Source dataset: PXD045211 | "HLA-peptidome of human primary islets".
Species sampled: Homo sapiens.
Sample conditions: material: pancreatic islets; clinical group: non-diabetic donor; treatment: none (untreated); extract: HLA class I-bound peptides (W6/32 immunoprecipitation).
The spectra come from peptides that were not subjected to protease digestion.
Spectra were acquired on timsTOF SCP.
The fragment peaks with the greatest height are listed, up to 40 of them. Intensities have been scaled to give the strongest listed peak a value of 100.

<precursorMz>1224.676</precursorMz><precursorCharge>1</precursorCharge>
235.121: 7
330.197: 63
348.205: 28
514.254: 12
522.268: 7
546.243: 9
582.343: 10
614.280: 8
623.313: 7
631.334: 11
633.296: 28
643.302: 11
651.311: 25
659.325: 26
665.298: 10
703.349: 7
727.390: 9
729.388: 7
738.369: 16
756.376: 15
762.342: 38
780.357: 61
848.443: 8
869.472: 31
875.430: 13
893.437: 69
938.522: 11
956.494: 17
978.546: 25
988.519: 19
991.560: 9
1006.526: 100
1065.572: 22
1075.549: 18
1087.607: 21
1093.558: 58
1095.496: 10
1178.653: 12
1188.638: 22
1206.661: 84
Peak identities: 1087.607 = y10, 235.121 = b2 +HP, 348.205 = b3 +I, 522.268 = b5 +SS, 651.311 = b6 +E, 780.357 = b7 +E, 893.437 = b8 +L, 1006.526 = b9 +L, 1093.558 = b10 +S, 633.296 = b6-H2O, 762.342 = b7-H2O, 875.430 = b8-H2O, 988.519 = b9-H2O, 1075.549 = b10-H2O, 623.313 = a6, 1065.572 = a10, 1206.661 = precursor-H2O, 514.254 = int(PISSE), 643.302 = int(PISSEE)
Top candidate: HPISSEELLSL (strong, 90%)
Theoretical neutral mass: 1223.6398 Da; Matched intensity: 65%; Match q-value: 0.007; Species: Homo sapiens; Measured neutral mass: 1223.669 Da